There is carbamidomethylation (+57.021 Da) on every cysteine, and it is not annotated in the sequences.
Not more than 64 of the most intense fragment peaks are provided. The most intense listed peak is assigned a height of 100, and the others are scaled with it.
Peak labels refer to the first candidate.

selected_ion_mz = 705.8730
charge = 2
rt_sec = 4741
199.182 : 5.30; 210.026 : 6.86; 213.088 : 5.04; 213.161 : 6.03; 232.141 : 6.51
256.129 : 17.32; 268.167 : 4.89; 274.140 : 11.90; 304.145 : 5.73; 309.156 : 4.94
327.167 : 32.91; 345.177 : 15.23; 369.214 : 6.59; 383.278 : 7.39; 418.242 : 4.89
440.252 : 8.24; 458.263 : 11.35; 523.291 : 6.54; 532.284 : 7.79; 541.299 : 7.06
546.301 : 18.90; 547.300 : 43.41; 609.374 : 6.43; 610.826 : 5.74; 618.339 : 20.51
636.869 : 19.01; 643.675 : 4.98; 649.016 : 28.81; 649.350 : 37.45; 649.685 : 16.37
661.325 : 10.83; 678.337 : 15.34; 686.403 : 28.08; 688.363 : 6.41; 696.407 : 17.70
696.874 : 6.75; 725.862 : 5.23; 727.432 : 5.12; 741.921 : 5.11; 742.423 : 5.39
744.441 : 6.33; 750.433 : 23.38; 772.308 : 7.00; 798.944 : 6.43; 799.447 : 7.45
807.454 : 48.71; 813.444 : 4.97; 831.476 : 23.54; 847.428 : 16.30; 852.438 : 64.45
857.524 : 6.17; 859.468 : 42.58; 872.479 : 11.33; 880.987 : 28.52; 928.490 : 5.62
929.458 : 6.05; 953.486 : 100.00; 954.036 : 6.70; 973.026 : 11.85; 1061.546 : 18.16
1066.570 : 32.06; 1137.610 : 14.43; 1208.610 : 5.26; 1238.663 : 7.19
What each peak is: 232.141 is y2; 256.129 is b3-H2O; 274.140 is b3; 327.167 is b4-H2O; 345.177 is b4; 440.252 is b5-H2O; 458.263 is b5; 541.299 is b6-H2O; 547.300 is y5; 610.826 is y12-H2O 2+; 618.339 is y6; 688.363 is b7-H2O; 696.874 is prec-H2O 2+; 852.438 is y8; 953.486 is y9; 1066.570 is y10; 1137.610 is y11; 1238.663 is y12
Peptide call: TATALTFSAPAFGR, 0.99
Modified residues: none | Formula: C64H99N17O19 | Precursor error: +0.8 ppm | Matched intensity: 41% | Bonds covered: 8 of 13 | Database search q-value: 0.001 | Observed mass: 1409.731 Da | Peptide ends: one end was not made by the enzyme | Order not shown by the fragments: T1-A2, F7-S8, P10-F12, G13-R14

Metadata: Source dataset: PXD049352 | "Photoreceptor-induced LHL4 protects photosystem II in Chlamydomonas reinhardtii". The material is from Chlamydomonas reinhardtii. The study examines how the LHC-like protein LHL4, induced by UV-B and blue light photoreceptor signalling in Chlamydomonas reinhardtii, protects photosystem II under light stress. Crosslinking mass spectrometry was applied to LHL4-containing blue native gel bands from thylakoids to map its interaction with monomeric photosystem II core complexes. Proteins were cut into peptides with trypsin. These spectra were measured on Orbitrap Exploris 480.